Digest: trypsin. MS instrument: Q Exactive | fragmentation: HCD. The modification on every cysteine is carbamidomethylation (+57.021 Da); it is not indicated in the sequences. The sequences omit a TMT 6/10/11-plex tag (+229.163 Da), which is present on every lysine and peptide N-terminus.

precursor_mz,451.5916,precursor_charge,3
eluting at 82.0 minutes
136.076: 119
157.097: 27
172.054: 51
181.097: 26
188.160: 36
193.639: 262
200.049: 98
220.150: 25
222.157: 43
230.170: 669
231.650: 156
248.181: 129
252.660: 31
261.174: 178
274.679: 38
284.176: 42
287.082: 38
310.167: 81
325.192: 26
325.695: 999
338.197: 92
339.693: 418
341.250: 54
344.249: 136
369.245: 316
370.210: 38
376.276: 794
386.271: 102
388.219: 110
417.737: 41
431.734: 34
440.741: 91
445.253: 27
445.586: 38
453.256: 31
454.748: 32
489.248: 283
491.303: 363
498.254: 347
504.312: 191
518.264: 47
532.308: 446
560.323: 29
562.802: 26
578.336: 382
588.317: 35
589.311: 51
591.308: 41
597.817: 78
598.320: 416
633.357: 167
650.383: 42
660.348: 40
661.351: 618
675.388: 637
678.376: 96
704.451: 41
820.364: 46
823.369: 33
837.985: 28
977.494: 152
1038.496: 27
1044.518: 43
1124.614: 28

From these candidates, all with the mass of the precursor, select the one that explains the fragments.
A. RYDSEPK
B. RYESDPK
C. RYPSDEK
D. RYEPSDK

D, peptide RYEPSDK. The matched b and y ions number 5 for A, 9 for B, 5 for C and 13 for D.

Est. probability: 99%
Fragment matches:
ion	m/z
y1	376.276
y2	491.303
y3	578.336
y4	675.388
y4^2+	338.197
b1	386.271
b1^2+	193.639
b3	678.376
b3^2+	339.693
b4^2+	388.219
b5^2+	431.734
b6	977.494
b6^2+	489.248
y3-H2O	560.323
b2-NH3	532.308
b3-NH3	661.351
a3	650.383
parent-H2O^3+	445.586
imm Y	136.076
whole tag	230.170